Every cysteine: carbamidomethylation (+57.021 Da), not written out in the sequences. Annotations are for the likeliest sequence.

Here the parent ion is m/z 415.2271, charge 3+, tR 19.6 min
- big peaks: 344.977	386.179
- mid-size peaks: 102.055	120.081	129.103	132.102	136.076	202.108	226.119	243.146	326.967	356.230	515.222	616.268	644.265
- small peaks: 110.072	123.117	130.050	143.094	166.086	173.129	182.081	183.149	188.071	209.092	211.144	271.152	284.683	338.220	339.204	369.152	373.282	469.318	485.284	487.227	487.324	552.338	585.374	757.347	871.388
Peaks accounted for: 132.102: y1 | 373.282: y3 | 487.324: y4 | 271.152: b2 | 386.179: b3 | 515.222: b4 | 644.265: b5 | 757.347: b6 | 871.388: b7 | 369.152: b3-NH3 | 487.227: a4 | 616.268: a5 | 356.230: int LNK | 102.055: imm. E
Best match: RNDEELNKLL
Match confidence: 99%
Close rivals: none
PTMs: none | Error: +2.1 ppm | Share of listed intensity explained: 38% | Backbone bonds with an ion: 7 of 9 | Measured neutral mass: 1242.659 Da | Specificity: one end was not made by the enzyme

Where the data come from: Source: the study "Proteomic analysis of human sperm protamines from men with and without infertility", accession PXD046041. Sample: Homo sapiens. Hypotonic sperm lysis, reduction/alkylation, HCl acid extraction and TCA precipitation of protamines; SDS-PAGE protamine 1/2 bands digested with trypsin, chymotrypsin or elastase; nanoLC C18 30 min gradient, Orbitrap Fusion Lumos data-dependent MS/MS. Sample conditions: material: sperm; extract: acid-extracted protamines, gel bands of protamine 1 and 2. The proteins had been digested by chymotrypsin. Acquisition was done on Orbitrap Fusion Lumos.